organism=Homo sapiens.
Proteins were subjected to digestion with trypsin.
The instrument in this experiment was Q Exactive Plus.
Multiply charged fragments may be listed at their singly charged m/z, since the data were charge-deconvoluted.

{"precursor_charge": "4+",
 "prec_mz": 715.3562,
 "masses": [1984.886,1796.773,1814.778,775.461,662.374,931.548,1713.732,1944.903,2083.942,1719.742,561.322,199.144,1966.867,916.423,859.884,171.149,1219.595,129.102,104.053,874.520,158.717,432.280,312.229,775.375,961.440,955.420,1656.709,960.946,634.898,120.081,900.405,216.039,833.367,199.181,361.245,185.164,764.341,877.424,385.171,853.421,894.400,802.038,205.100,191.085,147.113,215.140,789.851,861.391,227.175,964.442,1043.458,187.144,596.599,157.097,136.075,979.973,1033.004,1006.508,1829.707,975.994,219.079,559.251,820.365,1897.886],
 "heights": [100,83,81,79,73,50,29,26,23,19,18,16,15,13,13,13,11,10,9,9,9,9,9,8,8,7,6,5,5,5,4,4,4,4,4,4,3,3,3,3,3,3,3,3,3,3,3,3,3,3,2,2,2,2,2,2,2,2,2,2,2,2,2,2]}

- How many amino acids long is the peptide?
  Its length is 27 residues.

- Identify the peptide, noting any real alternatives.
  MSTGPDIHHFIM[+15.9949]GSEGTLGVITEATIK
Estimated confidence: high, 95%
Not ruled out: none

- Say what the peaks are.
  147.113,y1
361.245,y3
432.280,y4
561.322,y5
662.374,y6
775.461,y7
874.520,y8
931.548,y9
219.079,b2
764.341,b14++
1656.709,b15
1713.732,b16
1814.778,b17
964.442,b18++
1984.886,b19
2083.942,b20
129.102,y1-H2O
1796.773,b17-H2O
955.420,b18-H2O++
1966.867,b19-H2O
191.085,a2
157.097,internal-GV
187.144,internal-TL-CO
215.140,internal-TL
104.053,imm. M
120.081,imm. F